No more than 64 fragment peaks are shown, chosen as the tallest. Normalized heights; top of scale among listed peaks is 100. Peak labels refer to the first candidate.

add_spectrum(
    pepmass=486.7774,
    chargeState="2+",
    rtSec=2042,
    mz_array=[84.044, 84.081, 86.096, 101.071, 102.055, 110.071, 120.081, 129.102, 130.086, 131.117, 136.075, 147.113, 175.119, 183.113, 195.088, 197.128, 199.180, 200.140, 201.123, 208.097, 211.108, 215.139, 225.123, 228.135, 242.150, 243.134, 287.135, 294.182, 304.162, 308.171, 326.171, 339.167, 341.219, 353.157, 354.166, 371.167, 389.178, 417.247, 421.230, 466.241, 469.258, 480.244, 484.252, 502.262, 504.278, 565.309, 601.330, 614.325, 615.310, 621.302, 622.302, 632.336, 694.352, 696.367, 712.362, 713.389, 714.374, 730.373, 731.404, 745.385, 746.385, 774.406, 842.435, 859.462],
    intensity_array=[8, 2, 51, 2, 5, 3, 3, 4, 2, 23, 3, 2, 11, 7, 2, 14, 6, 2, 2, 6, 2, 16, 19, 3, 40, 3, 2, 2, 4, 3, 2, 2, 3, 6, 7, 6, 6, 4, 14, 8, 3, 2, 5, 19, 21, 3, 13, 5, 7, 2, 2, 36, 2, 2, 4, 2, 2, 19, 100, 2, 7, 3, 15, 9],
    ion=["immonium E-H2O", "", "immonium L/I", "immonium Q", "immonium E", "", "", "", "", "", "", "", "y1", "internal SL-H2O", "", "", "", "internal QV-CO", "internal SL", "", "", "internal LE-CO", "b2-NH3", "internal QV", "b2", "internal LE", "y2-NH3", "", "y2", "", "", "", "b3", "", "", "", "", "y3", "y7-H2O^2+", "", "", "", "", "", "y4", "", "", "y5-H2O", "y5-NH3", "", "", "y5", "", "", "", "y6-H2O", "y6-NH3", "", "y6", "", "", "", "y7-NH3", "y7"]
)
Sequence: LQVQSLER (confidence 0.99)
Theoretical neutral mass: 971.5400 Da | Mass error: +0.3 ppm | Matched intensity: 66% | Backbone bonds with an ion: 7 of 7 | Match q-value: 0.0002 | Source protein: Peptidoglycan binding-like domain-containing protein (KIW84_063795, A0A9D4WB05) | Position in protein: 92-99 | Neutral mass: 971.540 Da | Order not fixed by the main ion series: none

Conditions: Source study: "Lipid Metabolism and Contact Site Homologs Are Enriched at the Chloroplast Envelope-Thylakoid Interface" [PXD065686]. Organism of origin: Lathyrus oleraceus. Recorded for this sample: material: chloroplast membrane fraction; extract: sucrose gradient membrane fraction, in-gel tryptic digest. Peptides were produced with trypsin as the protease. Instrument for these spectra: Orbitrap Eclipse.